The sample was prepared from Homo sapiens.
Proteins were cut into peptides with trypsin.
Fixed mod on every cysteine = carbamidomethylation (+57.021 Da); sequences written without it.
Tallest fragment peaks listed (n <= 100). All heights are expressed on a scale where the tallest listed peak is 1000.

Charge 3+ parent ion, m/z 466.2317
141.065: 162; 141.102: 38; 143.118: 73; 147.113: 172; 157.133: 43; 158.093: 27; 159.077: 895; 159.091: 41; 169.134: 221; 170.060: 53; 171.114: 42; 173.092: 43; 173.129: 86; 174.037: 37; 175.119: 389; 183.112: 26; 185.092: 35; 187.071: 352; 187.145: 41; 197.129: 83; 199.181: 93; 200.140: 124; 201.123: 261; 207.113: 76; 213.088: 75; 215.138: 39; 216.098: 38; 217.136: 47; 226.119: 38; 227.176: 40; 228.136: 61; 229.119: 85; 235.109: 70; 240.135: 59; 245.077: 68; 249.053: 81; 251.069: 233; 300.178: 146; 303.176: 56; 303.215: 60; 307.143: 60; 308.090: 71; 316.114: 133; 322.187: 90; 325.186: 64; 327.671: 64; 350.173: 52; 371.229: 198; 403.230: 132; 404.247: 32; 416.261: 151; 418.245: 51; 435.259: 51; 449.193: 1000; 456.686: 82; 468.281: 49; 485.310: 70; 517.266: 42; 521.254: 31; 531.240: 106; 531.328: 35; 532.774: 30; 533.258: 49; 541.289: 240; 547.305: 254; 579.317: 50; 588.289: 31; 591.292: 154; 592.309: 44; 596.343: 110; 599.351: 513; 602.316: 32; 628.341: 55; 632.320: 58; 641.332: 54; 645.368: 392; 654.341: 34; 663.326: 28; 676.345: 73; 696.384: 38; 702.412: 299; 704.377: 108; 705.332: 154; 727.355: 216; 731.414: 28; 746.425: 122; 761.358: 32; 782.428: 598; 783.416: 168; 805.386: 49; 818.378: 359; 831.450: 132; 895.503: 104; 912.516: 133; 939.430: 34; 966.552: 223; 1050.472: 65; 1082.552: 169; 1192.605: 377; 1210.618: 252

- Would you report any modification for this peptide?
  None.

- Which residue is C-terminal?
  Lysine, K.

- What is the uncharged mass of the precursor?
  Multiplying (m/z − 1.00728) by 3 gives a neutral mass of 1395.673 Da.

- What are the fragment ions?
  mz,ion
147.113,y1+ +K
303.215,y2+ +R
418.245,y3+ +D
531.328,y4+ +L
645.368,y5+ +N
782.428,y6+ +H
895.503,y7+ +L
966.552,y8+ +A
541.289,y9++ +D
1210.618,y10+ +E
641.332,y11++ +A
187.071,b2+ +DA
316.114,b3+ +E
628.341,y5-NH3+
532.774,y9-NH3++
1192.605,y10-H2O+
632.320,y11-H2O++
159.077,a2+
322.187,int ALH

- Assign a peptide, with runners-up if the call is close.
  DAEDALHNLDRK
Confidence: very strong